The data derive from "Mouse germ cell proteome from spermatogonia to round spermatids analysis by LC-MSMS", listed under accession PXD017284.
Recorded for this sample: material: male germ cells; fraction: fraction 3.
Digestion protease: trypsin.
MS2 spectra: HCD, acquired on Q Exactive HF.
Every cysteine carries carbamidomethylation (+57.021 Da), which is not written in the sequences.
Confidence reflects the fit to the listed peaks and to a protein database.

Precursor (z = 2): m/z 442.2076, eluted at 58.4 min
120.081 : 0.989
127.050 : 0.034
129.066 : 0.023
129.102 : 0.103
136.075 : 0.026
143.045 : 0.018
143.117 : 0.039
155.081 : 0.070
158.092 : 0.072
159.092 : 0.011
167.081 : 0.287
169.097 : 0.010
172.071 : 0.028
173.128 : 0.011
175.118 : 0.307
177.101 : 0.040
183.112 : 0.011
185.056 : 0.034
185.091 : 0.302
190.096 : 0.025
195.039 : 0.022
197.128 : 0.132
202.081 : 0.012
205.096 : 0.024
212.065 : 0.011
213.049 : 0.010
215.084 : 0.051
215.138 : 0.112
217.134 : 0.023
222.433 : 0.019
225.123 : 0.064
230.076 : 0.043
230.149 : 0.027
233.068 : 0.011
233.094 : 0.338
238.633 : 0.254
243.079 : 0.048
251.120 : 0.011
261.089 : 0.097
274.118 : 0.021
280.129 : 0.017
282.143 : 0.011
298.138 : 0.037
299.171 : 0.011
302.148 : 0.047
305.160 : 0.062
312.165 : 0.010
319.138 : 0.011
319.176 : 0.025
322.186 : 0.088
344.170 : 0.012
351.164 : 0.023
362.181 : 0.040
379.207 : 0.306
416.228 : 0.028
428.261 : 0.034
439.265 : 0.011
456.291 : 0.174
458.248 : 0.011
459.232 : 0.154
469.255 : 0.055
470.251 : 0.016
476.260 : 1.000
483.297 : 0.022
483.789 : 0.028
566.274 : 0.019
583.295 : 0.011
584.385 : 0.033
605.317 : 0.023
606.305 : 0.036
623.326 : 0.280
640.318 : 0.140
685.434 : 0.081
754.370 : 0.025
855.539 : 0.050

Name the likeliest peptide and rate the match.
1. EMFPGFR (confidence 99%)

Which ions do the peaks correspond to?
ion	m/z
imm(F)	120.08
int(PG)	155.08
y1-17	158.09
y1	175.12
int(GF-28)	177.10
int(GF)	205.10
a2	233.09
y4^2+	238.63
b2-18	243.08
b2	261.09
int(FPG)	302.15
y2-17	305.16
y5^2+	312.17
y2	322.19
y3-17	362.18
y3	379.21
y4-18	458.25
y4-17	459.23
y4	476.26
y5-17	606.31
y5	623.33
y6	754.37

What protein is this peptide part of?
Sorting nexin-16 (Snx16, Q8C080), residues 157 to 163.

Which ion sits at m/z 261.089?
Peak m/z 261.089 -> b2: the first 2 residues (EM), charge 1+.